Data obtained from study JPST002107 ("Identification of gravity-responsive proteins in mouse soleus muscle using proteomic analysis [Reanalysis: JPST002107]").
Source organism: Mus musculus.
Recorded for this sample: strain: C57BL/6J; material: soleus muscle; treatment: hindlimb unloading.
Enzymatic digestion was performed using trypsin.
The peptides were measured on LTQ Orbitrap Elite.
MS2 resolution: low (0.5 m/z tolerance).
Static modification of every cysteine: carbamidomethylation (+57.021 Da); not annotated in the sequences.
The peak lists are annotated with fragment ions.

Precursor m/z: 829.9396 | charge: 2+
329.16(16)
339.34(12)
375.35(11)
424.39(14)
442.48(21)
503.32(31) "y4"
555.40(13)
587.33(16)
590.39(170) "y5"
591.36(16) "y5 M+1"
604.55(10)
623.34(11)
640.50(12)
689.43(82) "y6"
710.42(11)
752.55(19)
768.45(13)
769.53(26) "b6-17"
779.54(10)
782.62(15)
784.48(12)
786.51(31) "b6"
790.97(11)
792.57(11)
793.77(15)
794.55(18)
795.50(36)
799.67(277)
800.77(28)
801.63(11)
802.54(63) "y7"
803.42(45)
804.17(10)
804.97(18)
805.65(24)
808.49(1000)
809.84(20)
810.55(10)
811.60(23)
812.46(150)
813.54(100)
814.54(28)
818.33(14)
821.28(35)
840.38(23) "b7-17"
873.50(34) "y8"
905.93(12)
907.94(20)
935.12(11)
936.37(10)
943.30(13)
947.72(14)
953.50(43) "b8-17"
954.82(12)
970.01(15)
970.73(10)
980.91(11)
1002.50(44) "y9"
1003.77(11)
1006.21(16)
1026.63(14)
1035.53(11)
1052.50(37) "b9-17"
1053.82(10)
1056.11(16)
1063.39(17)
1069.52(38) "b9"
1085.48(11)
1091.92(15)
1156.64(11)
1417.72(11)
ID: QLDEK[Carbamyl]EALVSQLSR
Certainty: high
Theoretical neutral mass: 1657.8635 Da
Error: +0.7 ppm
Matched intensity: 21%
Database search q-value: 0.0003
Protein: Myosin-2 (Myh2, G3UW82)
Organism: Mus musculus
Measured neutral mass: 1657.865 Da
Order taken from the database: Q1-K5, Q11-R14